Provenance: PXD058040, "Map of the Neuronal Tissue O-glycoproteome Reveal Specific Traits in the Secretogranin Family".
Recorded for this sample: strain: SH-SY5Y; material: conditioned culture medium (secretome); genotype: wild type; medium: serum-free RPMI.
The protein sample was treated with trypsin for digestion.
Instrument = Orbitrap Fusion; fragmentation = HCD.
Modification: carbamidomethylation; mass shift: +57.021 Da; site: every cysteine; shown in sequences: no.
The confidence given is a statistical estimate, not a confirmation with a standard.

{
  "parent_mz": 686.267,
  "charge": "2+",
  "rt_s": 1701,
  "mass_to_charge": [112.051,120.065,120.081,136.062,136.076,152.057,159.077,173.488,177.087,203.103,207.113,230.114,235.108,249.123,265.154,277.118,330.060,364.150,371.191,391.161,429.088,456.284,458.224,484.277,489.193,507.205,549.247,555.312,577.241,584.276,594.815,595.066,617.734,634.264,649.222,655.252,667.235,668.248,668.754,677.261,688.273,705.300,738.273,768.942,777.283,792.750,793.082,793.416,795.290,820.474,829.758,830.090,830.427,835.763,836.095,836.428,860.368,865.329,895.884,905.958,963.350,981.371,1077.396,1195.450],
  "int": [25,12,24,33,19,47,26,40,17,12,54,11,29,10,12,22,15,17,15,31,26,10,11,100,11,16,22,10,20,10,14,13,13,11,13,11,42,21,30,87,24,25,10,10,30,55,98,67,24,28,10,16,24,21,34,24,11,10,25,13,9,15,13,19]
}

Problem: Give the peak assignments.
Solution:
mz,ion
120.065,y1
177.087,y2
507.205,y6
667.235,y7
738.273,y8
795.290,y9
981.371,y10
277.118,b2
391.161,b3
577.241,b4
634.264,b5
705.300,b6
865.329,b7
1195.450,b11
159.077,y2-H2O
489.193,y6-H2O
649.222,y7-H2O
777.283,y9-H2O
688.273,b6-NH3
249.123,a2
549.247,a4
677.261,precursor-H2O++
120.081,immonium F

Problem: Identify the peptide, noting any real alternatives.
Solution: {"FENWGACDGGTGT": "99%"}

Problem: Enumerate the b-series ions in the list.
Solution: b2, b3, b4, b5, b6, b7 and b11.

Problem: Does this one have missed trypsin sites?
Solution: There are none.

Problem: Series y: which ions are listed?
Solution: y1, y2, y6, y7, y8, y9 and y10.